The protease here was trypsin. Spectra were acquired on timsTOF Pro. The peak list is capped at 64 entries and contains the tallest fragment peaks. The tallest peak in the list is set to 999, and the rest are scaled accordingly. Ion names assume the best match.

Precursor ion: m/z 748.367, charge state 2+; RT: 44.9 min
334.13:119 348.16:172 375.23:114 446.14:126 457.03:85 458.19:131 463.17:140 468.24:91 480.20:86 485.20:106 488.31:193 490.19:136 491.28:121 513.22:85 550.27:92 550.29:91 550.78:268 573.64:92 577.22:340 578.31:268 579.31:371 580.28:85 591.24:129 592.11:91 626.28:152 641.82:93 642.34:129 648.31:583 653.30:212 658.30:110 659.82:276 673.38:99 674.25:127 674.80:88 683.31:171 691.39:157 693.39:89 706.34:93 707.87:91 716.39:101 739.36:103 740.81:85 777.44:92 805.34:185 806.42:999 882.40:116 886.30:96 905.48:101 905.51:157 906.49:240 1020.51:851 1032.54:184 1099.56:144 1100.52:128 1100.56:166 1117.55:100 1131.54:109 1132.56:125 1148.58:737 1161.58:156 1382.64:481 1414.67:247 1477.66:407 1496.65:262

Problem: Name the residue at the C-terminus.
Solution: Lysine [K].

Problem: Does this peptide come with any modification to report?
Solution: Yes. What should be reported: oxidation on M3.

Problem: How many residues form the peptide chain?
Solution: The peptide is 14 residues long.

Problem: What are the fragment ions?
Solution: y5 at 491.28, y6 +S at 578.31, y7 +L at 691.39, y8 +D at 806.42, y9 +V at 905.48, y10 +D at 1020.51, y11 +Q at 1148.58, y12++ +M(+15.99) at 648.31, y13 +S at 1382.64, b3 +ISM(+15.99) at 348.16, b5 +QD at 591.24, b7 +VD at 805.34, y7-H2O at 673.38, y11-NH3 at 1131.54, y13-NH3++ at 683.31, b10-H2O at 1100.52, precursor-H2O++ at 739.36, int(QDVD) at 458.19, int(M(+15.99)QDV) at 490.19

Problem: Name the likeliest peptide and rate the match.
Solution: ISM(+15.99)QDVDLSLGSSK (very strong, 99%)